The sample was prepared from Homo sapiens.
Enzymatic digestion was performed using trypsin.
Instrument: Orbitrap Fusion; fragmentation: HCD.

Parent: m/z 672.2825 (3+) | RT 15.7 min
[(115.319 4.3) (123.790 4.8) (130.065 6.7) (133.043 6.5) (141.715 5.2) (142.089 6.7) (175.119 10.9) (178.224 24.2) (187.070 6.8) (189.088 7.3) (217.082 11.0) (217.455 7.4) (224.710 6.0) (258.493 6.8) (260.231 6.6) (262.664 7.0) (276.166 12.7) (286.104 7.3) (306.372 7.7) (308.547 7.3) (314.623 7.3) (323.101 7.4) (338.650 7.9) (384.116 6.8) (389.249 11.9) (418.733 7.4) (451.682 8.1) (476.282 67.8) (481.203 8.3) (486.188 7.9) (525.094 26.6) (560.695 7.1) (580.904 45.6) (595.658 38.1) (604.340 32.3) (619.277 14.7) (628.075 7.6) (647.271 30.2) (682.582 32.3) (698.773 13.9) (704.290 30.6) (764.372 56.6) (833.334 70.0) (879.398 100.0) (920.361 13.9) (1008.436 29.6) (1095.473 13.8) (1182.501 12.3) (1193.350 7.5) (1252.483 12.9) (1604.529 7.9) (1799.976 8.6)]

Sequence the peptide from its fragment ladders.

A neutral mass of 2013.826 Da follows from the precursor at m/z 672.2825 with charge 3+.

y ions, from the C-terminus, starting at water plus a proton (19.018):
y1 175.119: +156.101 = R
y2 276.166: +101.047 = T
y3 389.249: +113.083 = L/I
y4 476.282: +87.033 = S
y5 604.340: +128.058 = Q
y6 764.372: +160.032 = C(+57.02)
y7 879.398: +115.026 = D
y8 1008.436: +129.038 = E
y9 1095.473: +87.037 = S
y10 1182.501: +87.028 = S
Interval from the last y ion to the full peptide (MH+): 832.33 = an unassigned stretch

Beginning at a proton (1.007), read the b ions from the N-terminus:
b? 647.271: +646.264 = an unassigned stretch
b? 704.290: +57.019 = G
b? 833.334: +129.044 = E
b? 920.361: +87.027 = S

That gives <gap 646.264>GESSEDC(cam)QSLTR; these steps do not settle the rest. L is written for L/I.

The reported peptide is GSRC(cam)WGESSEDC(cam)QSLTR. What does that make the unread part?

- GSRC(cam)W: calculated 646.265, observed 646.264
Its calculated mass is 2013.827 Da, and the precursor gives 2013.826.

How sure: almost certain, 99%
What each peak is: y1 = 175.119, y2 = 276.166, y3 = 389.249, y4 = 476.282, y5 = 604.340, y6 = 764.372, y7 = 879.398, y8 = 1008.436, y9 = 1095.473, y10 = 1182.501, b5 = 647.271, b6 = 704.290, b7 = 833.334, b8 = 920.361, b8-H2O(2+) = 451.682, a5 = 619.277, int. GE = 187.070, int. ES-CO = 189.088, int. ES = 217.082, imm. C(cam) = 133.043